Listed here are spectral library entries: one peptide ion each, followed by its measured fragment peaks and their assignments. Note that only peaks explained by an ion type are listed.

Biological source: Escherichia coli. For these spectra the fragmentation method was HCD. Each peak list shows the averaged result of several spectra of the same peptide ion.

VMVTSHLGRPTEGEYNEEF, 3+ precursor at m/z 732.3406
- 166.086 999 "y1"
- 203.121 514 "a2"
- 231.115 547 "b2"
- 277.118 554 "y2-H2O"
- 295.128 50 "y2"
- 326.146 31 "int TSH"
- 330.184 78 "b3"
- 373.135 61 "int NEE"
- 425.213 29 "int VTSH"
- 431.232 42 "b4"
- 500.253 50 "b5-H2O"
- 627.327 75 "a6"
- 637.312 62 "b6-H2O"
- 655.322 105 "b6"
- 740.413 35 "a7"
- 747.871 231 "b14^2+"
- 768.406 157 "b7"
- 829.403 148 "b15^2+"
- 886.426 244 "b16^2+"
- 942.437 33 "b17-NH3^2+"
- 950.945 186 "b17^2+"
- 981.529 161 "b9"
- 1015.467 79 "b18^2+"
- 1494.733 62 "b14"
Posterior probability: 99%

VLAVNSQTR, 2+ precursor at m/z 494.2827
- 101.071 19 "imm(Q)"
- 112.087 21 "imm(R-NH3)"
- 143.118 87 "int AV-CO"
- 157.134 33 "int LA-CO"
- 158.092 29 "y1-NH3"
- 171.113 59 "int AV"
- 175.119 132 "y1"
- 185.129 50 "int LA"
- 185.165 643 "a2"
- 213.160 411 "b2"
- 276.166 25 "y2"
- 284.198 178 "b3"
- 352.689 15 "y6^2+"
- 404.226 22 "y3"
- 444.748 15 "y8^2+"
- 491.257 92 "y4"
- 588.273 35 "y5-NH3"
- 605.300 405 "y5"
- 704.368 315 "y6"
- 758.379 43 "y7-NH3"
- 775.406 999 "y7"
- 888.488 105 "y8"
Posterior probability: 99%

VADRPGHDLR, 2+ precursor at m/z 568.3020
- 143.118 36 "a2"
- 157.108 14 "y1-H2O"
- 158.092 32 "y1-NH3"
- 171.113 25 "b2"
- 175.119 173 "y1"
- 271.176 46 "y2-NH3"
- 286.139 14 "b3"
- 288.203 999 "y2"
- 347.684 12 "y6^2+"
- 403.227 13 "y3"
- 407.165 36 "int PGHD"
- 414.246 20 "a4"
- 417.225 17 "y7-NH3^2+"
- 424.703 39 "b8^2+"
- 425.736 79 "y7^2+"
- 442.240 101 "b4"
- 559.291 11 "prec-H2O^2+"
- 559.789 36 "prec-NH3^2+"
- 596.313 10 "b6"
- 597.314 13 "y5"
- 676.356 13 "y6-H2O"
- 694.363 130 "y6"
- 733.375 17 "b7"
- 831.375 25 "b8-NH3"
- 848.401 614 "b8"
- 948.462 18 "y8-NH3"
- 1019.493 17 "y9-NH3"
Posterior probability: 99%